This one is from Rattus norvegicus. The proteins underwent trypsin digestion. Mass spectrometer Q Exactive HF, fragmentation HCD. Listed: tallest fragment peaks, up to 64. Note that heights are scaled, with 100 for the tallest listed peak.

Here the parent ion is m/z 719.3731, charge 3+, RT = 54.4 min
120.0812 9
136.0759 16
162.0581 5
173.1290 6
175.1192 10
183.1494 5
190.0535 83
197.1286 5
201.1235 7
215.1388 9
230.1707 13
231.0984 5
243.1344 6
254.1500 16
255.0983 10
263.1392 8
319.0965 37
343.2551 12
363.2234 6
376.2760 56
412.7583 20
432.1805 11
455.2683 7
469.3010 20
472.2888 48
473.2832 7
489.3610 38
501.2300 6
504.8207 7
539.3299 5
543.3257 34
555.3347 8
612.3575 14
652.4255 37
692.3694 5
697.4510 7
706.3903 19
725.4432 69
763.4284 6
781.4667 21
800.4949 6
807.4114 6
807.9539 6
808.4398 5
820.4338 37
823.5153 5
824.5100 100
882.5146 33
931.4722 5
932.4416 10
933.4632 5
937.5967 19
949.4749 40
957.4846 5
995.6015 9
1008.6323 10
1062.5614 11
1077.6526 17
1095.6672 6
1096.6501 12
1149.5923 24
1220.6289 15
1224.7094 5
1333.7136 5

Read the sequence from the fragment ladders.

The precursor at m/z 719.3731, charge 3+, has a neutral mass of 2155.097 Da.

Series: y; read from: C-terminus; start: water plus a proton (19.018):
y1 376.2760: +357.2582 = K(+229.16)
y2 489.3610: +113.0850 = L/I
y3 652.4255: +163.0645 = Y
y4 781.4667: +129.0412 = E
y5 882.5146: +101.0479 = T
y6 995.6015: +113.0869 = L/I
y7 1096.6501: +101.0486 = T
y8 1224.7094: +128.0593 = Q
Delta mass, final y ion to intact peptide (MH+): 931.40 = unidentified residues

Stepping through the b ions from the N-terminus, beginning from a proton (1.007):
b1 190.0535: +189.0462 = M(+15.99) with the terminal +42.01
b2 319.0965: +129.0430 = E
b3 432.1805: +113.0840 = L/I

From b 432.1805, y 1224.7094 and the neutral mass: 500.22 = unidentified residues

Sequence with mass gaps: [Acetyl]-M[Oxidation]EL<gap 500.22>QTLTEYLK[TMT6plex]. L stands for leucine or isoleucine, which have the same mass.

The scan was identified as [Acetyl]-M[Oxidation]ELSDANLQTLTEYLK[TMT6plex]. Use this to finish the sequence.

SDANL weighs 500.223, for the gap of 500.22.
Total: 2155.092 Da calculated, 2155.097 Da from the precursor.

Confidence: 99%
Interpreted peaks: y1 = 376.2760 | y2 = 489.3610 | y3 = 652.4255 | y4 = 781.4667 | y5 = 882.5146 | y6 = 995.6015 | y7 = 1096.6501 | y8 = 1224.7094 | b1 = 190.0535 | b2 = 319.0965 | b3 = 432.1805 | b2-CH4SO = 255.0983 | a1 = 162.0581 | imm. Y = 136.0759 | cleaved tag = 230.1707